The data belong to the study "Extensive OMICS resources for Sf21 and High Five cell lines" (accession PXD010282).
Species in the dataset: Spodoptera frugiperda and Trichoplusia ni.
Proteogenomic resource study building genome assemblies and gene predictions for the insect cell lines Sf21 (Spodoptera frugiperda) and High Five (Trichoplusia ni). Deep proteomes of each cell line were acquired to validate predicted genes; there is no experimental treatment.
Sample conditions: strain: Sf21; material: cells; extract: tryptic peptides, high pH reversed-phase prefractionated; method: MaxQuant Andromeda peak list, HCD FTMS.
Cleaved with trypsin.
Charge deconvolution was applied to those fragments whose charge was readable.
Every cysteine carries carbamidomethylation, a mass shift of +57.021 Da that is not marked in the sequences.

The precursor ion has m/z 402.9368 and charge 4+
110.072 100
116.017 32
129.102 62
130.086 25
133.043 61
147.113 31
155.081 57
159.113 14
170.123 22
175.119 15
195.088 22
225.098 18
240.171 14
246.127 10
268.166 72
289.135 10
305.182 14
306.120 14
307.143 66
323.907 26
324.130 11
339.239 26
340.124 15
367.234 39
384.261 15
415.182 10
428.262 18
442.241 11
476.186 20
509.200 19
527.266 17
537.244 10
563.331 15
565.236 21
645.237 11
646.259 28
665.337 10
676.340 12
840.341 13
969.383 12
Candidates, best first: {"IGDEYFTFVTECK": "strong"}
Modifications: only the fixed ones
Elemental formula: C73H105N15O24S
Calculated mass: 1607.7178 Da
Precursor mass error: +0.2 ppm
Neutral mass: 1607.718 Da
Order not fixed by the main ion series: I1-E4, Y5-V9, T10-E11
Annotation:
110.072 100 ?
116.017 32 ?
129.102 62 y1-H2O
130.086 25 y1-NH3
133.043 61 imm. C(cam)
147.113 31 y1
155.081 57 ?
159.113 14 ?
170.123 22 ?
175.119 15 ?
195.088 22 ?
225.098 18 ?
240.171 14 ?
246.127 10 ?
268.166 72 ?
289.135 10 y2-H2O
305.182 14 ?
306.120 14 ?
307.143 66 y2
323.907 26 ?
324.130 11 ?
339.239 26 ?
340.124 15 ?
367.234 39 ?
384.261 15 ?
415.182 10 b4
428.262 18 ?
442.241 11 ?
476.186 20 ?
509.200 19 ?
527.266 17 ?
537.244 10 y4
563.331 15 ?
565.236 21 ?
645.237 11 ?
646.259 28 ?
665.337 10 ?
676.340 12 ?
840.341 13 ?
969.383 12 ?
Another precursor seems to contribute: PGIVCIEGHHSDCK, charge 4, m/z 402.94; its peaks: b2 155.081, b3 268.166, b4 367.234, y4 509.200, b5 527.266, y5 646.259, y7 840.341, y8 969.383